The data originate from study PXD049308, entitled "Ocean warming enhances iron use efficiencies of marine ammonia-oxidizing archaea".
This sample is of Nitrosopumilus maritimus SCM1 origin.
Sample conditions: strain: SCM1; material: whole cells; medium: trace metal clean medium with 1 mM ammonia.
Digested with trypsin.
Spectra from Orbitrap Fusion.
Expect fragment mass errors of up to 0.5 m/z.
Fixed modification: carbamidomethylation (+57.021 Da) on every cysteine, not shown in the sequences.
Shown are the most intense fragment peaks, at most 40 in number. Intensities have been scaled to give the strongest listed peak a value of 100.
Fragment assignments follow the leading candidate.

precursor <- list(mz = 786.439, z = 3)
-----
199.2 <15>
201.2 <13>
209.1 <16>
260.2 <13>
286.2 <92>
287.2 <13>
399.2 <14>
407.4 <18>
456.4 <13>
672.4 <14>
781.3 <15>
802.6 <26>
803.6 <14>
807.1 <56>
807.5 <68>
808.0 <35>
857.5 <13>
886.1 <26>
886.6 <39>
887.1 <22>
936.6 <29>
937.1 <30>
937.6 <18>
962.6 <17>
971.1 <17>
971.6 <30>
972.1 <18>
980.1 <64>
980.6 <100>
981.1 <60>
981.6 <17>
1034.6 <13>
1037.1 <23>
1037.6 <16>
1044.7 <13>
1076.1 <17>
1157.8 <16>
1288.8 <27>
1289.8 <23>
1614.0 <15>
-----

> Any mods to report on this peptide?
None to report.

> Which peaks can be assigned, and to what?
- y2 +LK, 260.2
- y3 +F, 407.4
- y7, 802.6
- y9 +NK, 1044.7
- y10 +L, 1157.8
- y11 +M, 1288.8
- y15^2, 807.1
- y16^2 +T, 857.5
- y17^2 +G, 886.1
- y18^2 +T, 936.6
- y19^2 +S, 980.1
- b3 +GDI, 286.2
- b4 +I, 399.2
- y19-18^2, 971.1
- y7+i, 803.6
- y11+i, 1289.8

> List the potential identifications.
GDIISTGTPAGVMLNKPNAIFLK
Chance of being right: 99%

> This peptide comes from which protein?
5-carboxymethyl-2-hydroxymuconate Delta-isomerase (Nmar_0310, A9A422), residues 242 to 264.